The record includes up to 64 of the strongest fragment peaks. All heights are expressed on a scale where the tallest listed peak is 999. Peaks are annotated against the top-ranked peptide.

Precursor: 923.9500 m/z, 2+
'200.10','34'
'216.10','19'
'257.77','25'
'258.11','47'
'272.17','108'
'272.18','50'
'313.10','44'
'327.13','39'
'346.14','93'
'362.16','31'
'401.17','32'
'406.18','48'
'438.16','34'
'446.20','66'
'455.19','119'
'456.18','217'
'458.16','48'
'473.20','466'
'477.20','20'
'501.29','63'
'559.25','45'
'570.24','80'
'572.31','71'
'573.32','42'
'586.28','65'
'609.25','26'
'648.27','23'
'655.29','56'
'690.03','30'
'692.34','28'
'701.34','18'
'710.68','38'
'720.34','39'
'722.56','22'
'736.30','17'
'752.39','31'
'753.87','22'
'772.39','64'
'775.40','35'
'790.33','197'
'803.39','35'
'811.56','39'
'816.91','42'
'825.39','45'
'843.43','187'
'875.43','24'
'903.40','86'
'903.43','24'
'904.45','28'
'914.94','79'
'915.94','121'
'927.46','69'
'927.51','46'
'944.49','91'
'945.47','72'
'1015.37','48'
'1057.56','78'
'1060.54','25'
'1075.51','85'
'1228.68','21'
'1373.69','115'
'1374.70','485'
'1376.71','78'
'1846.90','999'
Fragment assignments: y2 = 272.17, y5 = 501.29, y6 = 572.31, y8 = 772.39, y9 = 843.43, y10 = 944.49, y11 = 1057.56, y14 = 1374.70, y15++ = 752.39, b3 = 216.10, b5 = 473.20, b6 = 570.24, b8 = 790.33, b9 = 903.43, b11 = 1075.51, y10-NH3 = 927.46, b4-NH3 = 327.13, b5-H2O = 455.19, b5-NH3 = 456.18, b7-H2O = 609.25, parent-H2O++ = 914.94, parent = 1846.90, internal AQ = 200.10
Best candidate: GSAQEPGYLTAAQ[Deamidated]AASAPR, 0.98
Chemical formula: C78H123N23O29; Theoretical neutral mass: 1845.8857 Da; Precursor mass error: -0.1 ppm; Share of listed intensity explained: 66%; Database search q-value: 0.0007; Source protein: TonB-dependent receptor (CCNA_01859, A0A0H3C8C8); Observed mass: 1845.885 Da; Order taken from the database: G1-A3, G7-Y8, A12-Q13, A15-A17, P18-R19

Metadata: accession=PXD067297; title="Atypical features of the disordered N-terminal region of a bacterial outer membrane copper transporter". The material is from Caulobacter vibrioides NA1000. Sample details: strain: NA1000; medium: PYE. Enzyme used for proteolysis: trypsin. Data acquired on timsTOF Pro.